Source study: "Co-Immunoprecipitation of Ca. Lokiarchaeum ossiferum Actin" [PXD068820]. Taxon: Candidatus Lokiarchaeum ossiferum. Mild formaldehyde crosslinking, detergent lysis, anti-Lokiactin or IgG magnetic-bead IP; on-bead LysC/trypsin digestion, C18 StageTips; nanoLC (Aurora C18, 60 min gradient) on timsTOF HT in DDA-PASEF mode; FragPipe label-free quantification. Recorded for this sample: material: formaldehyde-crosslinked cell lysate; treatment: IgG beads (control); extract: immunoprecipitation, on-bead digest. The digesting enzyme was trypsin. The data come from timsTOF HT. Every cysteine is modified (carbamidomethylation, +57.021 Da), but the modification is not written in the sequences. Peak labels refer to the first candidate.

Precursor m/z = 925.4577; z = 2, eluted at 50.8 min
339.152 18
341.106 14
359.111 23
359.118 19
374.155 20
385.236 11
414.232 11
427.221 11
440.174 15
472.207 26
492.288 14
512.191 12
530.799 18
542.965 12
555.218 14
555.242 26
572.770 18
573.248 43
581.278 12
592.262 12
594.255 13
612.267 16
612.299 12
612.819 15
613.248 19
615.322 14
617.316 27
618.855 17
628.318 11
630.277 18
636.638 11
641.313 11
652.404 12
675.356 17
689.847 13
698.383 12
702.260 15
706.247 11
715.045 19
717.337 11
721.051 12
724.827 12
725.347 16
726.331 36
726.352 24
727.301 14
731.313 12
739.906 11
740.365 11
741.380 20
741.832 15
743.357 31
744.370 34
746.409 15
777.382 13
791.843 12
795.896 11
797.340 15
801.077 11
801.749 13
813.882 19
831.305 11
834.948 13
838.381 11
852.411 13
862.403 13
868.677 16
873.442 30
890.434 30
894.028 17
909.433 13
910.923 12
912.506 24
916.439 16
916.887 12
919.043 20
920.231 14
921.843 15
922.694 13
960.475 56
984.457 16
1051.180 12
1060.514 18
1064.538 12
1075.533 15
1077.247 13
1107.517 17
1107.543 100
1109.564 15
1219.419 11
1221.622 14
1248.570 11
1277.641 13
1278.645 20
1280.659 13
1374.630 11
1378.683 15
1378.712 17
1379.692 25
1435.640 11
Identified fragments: 873.442 is y7 | 960.475 is y8 | 1107.543 is y9 | 1277.641 is y11 | 1378.683 is y12 | 689.847 is y12(2+) | 359.118 is b3 | 472.207 is b4 | 573.248 is b5 | 630.277 is b6 | 743.357 is b7 | 890.434 is b8 | 628.318 is y5-17 | 741.380 is y6-18 | 852.411 is y15-17(2+) | 341.106 is b3-18 | 555.242 is b5-18 | 612.267 is b6-18 | 613.248 is b6-17 | 725.347 is b7-18 | 726.331 is b7-17 | 916.439 is prec-18(2+) | 1278.645 is y11 M+1 | 1379.692 is y12 M+1
Potential peptides:
* EDNITGIFSNNEELVR | highly likely
Modified residues: none; Calculated monoisotopic mass: 1848.8854 Da; Matched intensity: 36%; Backbone bonds with an ion: 7 of 15; Protein: Chromosome partition protein Smc (NEF87_002810, A0ABY6HSP0); Location: 411-426; Organism: Candidatus Lokiarchaeum; Neutral mass: 1848.901 Da; Residues the ladder does not order: E1-N3, N10-R16